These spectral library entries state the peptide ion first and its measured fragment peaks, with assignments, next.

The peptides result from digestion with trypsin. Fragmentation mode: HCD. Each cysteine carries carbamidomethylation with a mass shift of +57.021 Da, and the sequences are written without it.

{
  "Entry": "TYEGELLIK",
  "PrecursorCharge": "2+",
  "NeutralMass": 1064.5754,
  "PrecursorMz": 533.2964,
  "peaks": [[237.124, 999, "a2"], [120.081, 515], [136.076, 366, "immonium Y"], [801.473, 328, "y7"], [129.102, 298, "y1-18"], [133.043, 237], [548.357, 232], [792.428, 224], [175.119, 201], [147.113, 201, "y1"], [663.384, 199], [672.428, 164, "y6"], [265.119, 156, "b2"], [173.129, 144], [906.471, 141], [260.198, 125, "y2"], [288.203, 120], [230.057, 120], [201.124, 117], [542.284, 108], [130.087, 103, "y1-17"], [401.287, 100], [783.459, 94, "y7-18"], [300.155, 92, "internal GEL"], [429.197, 88, "internal EGEL"], [275.082, 82], [373.282, 66, "y3"], [917.440, 64], [200.140, 64], [192.103, 61], [184.073, 61], [774.421, 60], [258.055, 59], [889.451, 58], [173.092, 56], [116.017, 55], [411.188, 52], [864.446, 51], [413.231, 49], [316.114, 48, "internal EGE"], [1012.590, 47], [964.535, 46, "y8"], [293.113, 46], [226.120, 45], [233.165, 45], [229.119, 44], [525.240, 44], [199.181, 43], [865.467, 43], [872.425, 43], [486.366, 42, "y4"], [497.267, 42], [514.290, 39], [237.092, 38], [271.177, 37], [201.087, 37], [185.165, 37], [187.144, 35], [261.159, 34], [502.123, 34], [193.098, 33], [202.084, 33], [215.140, 32], [526.313, 32]]
}
Certainty: 0.99